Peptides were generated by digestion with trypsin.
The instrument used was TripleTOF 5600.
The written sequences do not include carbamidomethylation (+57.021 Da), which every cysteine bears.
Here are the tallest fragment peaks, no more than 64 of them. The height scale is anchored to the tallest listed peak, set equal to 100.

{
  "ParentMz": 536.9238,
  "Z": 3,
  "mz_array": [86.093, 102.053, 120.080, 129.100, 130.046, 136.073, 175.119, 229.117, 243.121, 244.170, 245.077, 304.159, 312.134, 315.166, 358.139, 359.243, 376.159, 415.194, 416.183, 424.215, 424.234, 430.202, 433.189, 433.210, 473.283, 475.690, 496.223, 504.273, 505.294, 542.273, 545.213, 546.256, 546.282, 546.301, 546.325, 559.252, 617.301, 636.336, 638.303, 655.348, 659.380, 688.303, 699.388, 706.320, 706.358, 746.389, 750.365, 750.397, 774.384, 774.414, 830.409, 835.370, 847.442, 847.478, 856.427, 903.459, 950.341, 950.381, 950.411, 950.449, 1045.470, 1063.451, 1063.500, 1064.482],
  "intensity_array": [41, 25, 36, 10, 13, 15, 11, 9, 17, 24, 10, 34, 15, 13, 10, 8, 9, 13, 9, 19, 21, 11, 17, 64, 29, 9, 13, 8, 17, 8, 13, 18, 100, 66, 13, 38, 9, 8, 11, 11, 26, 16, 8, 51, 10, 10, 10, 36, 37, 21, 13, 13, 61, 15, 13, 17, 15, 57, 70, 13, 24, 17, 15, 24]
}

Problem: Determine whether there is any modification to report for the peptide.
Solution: Negative.

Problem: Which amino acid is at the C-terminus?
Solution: Residue: arginine (R).

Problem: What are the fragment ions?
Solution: 175.119 is y1+ +R | 304.159 is y2+ +E | 433.210 is y3+ +E | 546.282 is y4+ +L | 659.380 is y5+ +I | 774.414 is y6+ +D | 903.459 is y7+ +E | 430.202 is b3+ +KWD | 559.252 is b4+ +E | 706.320 is b5+ +F | 835.370 is b6+ +E | 950.381 is b7+ +D | 475.690 is b7++ | 415.194 is y3-H2O+ | 416.183 is y3-NH3+ | 688.303 is b5-H2O+ | 1045.470 is b8-H2O+ | 120.080 is immonium F

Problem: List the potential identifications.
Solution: KWDEFEDILEER
ID confidence: 99%

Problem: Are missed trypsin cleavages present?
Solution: After K1; 1 in total.

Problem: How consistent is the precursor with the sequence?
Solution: Theoretical m/z 536.9229; mass error +1.7 ppm.

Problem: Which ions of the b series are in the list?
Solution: b3, b4, b5, b6 and b7.